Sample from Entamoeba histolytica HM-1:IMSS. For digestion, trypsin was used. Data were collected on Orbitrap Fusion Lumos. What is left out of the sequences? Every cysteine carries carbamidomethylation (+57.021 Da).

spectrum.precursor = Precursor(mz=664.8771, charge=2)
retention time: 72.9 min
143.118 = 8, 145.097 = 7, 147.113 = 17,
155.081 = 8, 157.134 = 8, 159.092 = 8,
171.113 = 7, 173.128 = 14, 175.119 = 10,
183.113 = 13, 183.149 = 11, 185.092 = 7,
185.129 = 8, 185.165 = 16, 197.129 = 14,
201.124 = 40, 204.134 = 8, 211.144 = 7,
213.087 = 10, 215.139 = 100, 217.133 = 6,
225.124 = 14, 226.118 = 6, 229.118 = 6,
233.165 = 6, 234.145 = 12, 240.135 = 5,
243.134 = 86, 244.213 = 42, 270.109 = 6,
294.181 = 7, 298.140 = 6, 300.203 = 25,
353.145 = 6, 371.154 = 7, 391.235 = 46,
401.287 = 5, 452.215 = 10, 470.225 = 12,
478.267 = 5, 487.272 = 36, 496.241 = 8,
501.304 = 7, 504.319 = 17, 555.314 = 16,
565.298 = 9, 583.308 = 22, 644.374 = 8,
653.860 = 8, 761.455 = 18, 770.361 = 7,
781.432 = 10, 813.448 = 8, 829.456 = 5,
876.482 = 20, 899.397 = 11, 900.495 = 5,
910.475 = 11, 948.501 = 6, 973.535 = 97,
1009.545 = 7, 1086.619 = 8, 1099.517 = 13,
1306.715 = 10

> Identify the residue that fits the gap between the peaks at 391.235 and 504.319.
Spacing 113.084 -> leucine or isoleucine (L/I), residue mass 113.084.

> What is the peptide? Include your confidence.
EIIPDGTVLPFK
Confidence: very strong

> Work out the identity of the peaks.
y1 (147.113), y2 (294.181), y3 (391.235), y4 (504.319), y7 (761.455), y8 (876.482), y9 (973.535), y9++ (487.272), y10 (1086.619), b2 (243.134), y9-H2O++ (478.267), b2-H2O (225.124), a2 (215.139), int. TV-CO (173.128), int. TV-H2O (183.113), int. IP-CO (183.149), int. PD-CO (185.092), int. TV (201.124), int. IP (211.144), int. PD (213.087), int. PDG (270.109), int. PDGT (371.154), int. PDGTV (470.225), int. PDGTVL (583.308)
Probable second peptide in the scan: ATANAIGHIYQVDPSLVEHAGDILR, 4+, precursor 665.85. Ions: y1 (175.119), y3 (401.287), y6 (644.374), y7 (781.432), y8 (910.475), y9 (1009.545), y12 (1306.715)